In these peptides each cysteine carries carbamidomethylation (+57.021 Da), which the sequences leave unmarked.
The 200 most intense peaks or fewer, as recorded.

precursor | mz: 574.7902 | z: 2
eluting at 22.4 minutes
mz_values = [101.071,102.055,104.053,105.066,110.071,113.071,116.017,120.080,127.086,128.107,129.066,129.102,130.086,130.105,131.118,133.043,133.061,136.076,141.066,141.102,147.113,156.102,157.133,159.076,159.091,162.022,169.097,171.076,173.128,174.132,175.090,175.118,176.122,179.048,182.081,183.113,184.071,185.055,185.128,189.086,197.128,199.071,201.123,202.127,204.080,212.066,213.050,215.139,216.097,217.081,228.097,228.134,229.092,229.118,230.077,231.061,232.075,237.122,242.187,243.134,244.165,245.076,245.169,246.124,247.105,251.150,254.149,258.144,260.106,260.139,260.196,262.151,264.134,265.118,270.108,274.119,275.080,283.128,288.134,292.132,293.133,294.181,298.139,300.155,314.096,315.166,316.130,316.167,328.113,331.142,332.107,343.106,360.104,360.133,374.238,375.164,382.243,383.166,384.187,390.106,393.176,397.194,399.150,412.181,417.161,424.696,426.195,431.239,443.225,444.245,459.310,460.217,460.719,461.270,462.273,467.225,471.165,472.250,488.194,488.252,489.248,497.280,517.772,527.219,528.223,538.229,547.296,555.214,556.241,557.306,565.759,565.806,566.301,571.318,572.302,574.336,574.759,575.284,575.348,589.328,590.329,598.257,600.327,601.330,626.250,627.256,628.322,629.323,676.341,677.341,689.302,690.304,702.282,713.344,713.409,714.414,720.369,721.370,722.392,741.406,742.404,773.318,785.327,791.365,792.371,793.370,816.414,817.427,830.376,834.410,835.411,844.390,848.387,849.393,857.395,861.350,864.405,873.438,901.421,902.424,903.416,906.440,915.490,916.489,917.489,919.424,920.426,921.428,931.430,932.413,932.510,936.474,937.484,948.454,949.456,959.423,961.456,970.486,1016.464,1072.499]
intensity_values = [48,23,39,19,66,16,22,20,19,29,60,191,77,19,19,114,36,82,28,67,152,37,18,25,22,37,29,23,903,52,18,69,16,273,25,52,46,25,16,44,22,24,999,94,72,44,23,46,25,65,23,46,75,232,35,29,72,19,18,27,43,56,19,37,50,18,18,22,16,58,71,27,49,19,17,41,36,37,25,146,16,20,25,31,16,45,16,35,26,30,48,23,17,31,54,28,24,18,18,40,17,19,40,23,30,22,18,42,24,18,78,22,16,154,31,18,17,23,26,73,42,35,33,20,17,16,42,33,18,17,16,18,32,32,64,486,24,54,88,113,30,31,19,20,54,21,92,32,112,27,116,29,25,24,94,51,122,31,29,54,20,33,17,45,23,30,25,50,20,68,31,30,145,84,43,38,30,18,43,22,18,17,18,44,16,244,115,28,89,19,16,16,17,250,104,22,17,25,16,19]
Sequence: SINNMQSNLK - confident, 99%
Formula: C46H81N15O17S
Share of listed intensity explained: 38%
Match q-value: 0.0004
Measured neutral mass: 1147.566 Da
Peaks accounted for:
mz,ion
201.123,b2
173.128,a2
948.454,y8
129.102,y1-H2O
461.270,y4
147.113,y1
720.369,y6
589.328,y5
949.456,y8 isotope
202.127,b2 isotope
931.430,y8-NH3
130.086,y1-NH3
229.092,internal NN
260.196,y2
834.410,y7
572.302,y5-NH3
374.238,y3
183.113,b2-H2O
174.132,a2 isotope
101.071,Imm-Q
228.134,internal IN
315.166,b3
104.053,Imm-M
571.318,y5-H2O
835.411,y7 isotope
360.133,internal NNM
462.273,y4 isotope
721.370,y6 isotope
590.329,y5 isotope
488.194,internal NNMQ
298.139,b3-NH3
216.097,internal QS
443.225,internal QSNL
412.181,b4-NH3
130.105,y1-H2O isotope
242.187,y2-H2O
444.245,y4-NH3
260.106,internal MQ

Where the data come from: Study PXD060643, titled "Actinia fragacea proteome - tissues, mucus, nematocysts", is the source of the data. Sample origin: Actinia fragacea. Recorded for this sample: material: nematocysts; extract: SDT buffer protein extract, trypsin digest. Proteins were proteolysed with trypsin. What were the spectra measured on? Q Exactive HF.